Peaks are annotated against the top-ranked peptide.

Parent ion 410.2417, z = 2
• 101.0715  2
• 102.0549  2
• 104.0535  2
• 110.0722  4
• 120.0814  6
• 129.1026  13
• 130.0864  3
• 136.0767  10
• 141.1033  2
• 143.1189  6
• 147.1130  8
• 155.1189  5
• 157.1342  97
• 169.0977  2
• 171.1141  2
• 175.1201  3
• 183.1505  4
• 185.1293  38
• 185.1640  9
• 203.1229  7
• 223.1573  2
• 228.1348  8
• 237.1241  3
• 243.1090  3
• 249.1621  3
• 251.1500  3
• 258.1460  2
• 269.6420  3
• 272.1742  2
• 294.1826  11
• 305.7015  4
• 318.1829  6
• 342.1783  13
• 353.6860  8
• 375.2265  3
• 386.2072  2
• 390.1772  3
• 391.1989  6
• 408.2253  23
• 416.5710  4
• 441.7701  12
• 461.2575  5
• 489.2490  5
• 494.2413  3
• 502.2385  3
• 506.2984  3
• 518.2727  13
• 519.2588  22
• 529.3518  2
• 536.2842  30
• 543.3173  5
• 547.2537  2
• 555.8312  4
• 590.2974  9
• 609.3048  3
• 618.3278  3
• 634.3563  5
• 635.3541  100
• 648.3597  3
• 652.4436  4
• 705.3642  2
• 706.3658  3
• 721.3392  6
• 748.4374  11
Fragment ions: 101.0715 (imm. Q) | 120.0814 (imm. F) | 129.1026 (y1-H2O) | 130.0864 (y1-NH3) | 147.1130 (y1) | 157.1342 (a2) | 185.1293 (b2) | 228.1348 (internal-VQ) | 243.1090 (internal-QN) | 294.1826 (y2) | 318.1829 (y5++) | 342.1783 (internal-VQN) | 390.1772 (internal-QNF) | 391.1989 (y3-NH3) | 408.2253 (y3) | 489.2490 (internal-VQNF) | 518.2727 (y4-H2O) | 519.2588 (y4-NH3) | 536.2842 (y4) | 618.3278 (y5-NH3) | 635.3541 (y5) | 748.4374 (y6)
Candidate: ALVQNFK (confident)
Mods: none
Molecular formula: C38H62N10O10
Monoisotopic mass: 818.4650 Da
Share of listed intensity explained: 71%

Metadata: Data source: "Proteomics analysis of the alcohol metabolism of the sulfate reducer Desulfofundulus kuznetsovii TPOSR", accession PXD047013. Biological source: Desulfofundulus sp. TPOSR. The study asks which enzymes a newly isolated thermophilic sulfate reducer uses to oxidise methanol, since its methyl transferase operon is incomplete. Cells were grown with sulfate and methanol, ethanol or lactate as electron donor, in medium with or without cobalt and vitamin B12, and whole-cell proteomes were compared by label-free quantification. Cell pellets sonicated in Tris-HCl, reduced (DTT), denatured (urea), alkylated (acrylamide), protein aggregation capture on magnetic beads, trypsin digestion, C8 cleanup; nanoLC C18 50 min gradient, Orbitrap Exploris 480 MS/MS, label-free quantification. Sample conditions: strain: TPOSR (DSM 110707); genome: GCF_011393055.1; material: cells; treatment: lactate (20 mM) as electron donor; time: mid-exponential phase. Protein digestion was performed with trypsin. Note that the data were acquired on Orbitrap Exploris 480 with HCD fragmentation.